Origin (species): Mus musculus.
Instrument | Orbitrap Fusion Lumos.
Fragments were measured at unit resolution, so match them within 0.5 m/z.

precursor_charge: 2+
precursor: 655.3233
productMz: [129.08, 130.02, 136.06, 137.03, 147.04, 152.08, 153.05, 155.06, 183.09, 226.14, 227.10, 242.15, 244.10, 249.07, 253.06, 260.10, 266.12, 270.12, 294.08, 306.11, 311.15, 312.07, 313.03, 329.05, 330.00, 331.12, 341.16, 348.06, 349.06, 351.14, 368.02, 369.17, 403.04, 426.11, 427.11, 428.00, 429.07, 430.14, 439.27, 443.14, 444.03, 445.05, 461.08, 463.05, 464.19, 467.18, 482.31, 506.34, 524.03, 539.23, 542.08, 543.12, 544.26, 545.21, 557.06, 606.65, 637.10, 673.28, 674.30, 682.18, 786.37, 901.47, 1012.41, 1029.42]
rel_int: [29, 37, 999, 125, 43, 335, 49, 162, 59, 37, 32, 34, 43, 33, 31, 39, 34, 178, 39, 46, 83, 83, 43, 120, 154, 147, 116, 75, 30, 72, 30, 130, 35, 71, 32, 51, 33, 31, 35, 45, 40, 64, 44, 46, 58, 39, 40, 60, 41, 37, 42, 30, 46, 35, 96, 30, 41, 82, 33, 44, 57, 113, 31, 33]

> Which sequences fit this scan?
S(+79.97)IQDIENVALK (near certain)

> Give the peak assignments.
901.47 [y8], 311.15 [b3-H3PO4], 673.28 [y6], 426.11 [b4-H3PO4], 183.09 [b2-H3PO4], 786.37 [y7], 544.26 [y5], 147.04 [y1], 637.10 [b5], 524.03 [b4], 260.10 [y2], 130.02 [y1-NH3], 539.23 [b5-H3PO4], 242.15 [y2-H2O], 1029.42 [y9], 674.30 [y6 13C], 1012.41 [y9-NH3], 253.06 [a2], 129.08 [y1-H2O]

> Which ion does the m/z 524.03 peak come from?
The ion b4 accounts for m/z 524.03: the first 4 residues (SIQD), charge 1+.

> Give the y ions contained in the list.
y1, y2, y5, y6, y7, y8 and y9.